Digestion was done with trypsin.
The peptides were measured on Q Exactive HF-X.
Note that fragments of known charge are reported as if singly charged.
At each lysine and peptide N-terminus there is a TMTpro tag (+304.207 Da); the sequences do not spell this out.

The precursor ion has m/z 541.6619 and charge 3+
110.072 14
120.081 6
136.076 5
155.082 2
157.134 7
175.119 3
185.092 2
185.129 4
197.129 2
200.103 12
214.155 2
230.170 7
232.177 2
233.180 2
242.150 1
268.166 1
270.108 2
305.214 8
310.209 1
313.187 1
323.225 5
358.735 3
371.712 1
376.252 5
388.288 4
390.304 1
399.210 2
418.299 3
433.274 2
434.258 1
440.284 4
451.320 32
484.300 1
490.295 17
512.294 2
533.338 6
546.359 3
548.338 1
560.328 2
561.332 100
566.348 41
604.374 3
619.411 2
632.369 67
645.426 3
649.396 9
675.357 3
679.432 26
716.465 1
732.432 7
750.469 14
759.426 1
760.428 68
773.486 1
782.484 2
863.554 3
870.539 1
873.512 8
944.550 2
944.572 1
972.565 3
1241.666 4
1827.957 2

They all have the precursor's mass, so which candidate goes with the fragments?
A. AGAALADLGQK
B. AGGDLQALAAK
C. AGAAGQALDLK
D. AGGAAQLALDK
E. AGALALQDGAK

D. Per candidate, the matched b and y ions number 4 for A, 4 for B, 9 for C, 13 for D and 4 for E.

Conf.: near certain
Assignments: 157.134 = int(LA-28) | 185.129 = int(LA) | 200.103 = int(AQ) | 214.155 = int(QL-28) | 242.150 = int(QL) | 305.214 = cleaved tag | 313.187 = int(AQL) | 376.252 = b1 | 433.274 = b2 | 451.320 = y1 | 490.295 = b3 | 533.338 = a4 | 548.338 = y2-18 | 561.332 = b4 | 566.348 = y2 | 604.374 = a5 | 632.369 = b5 | 679.432 = y3 | 732.432 = a6 | 750.469 = y4 | 760.428 = b6 | 863.554 = y5 | 873.512 = b7 | 944.550 = b8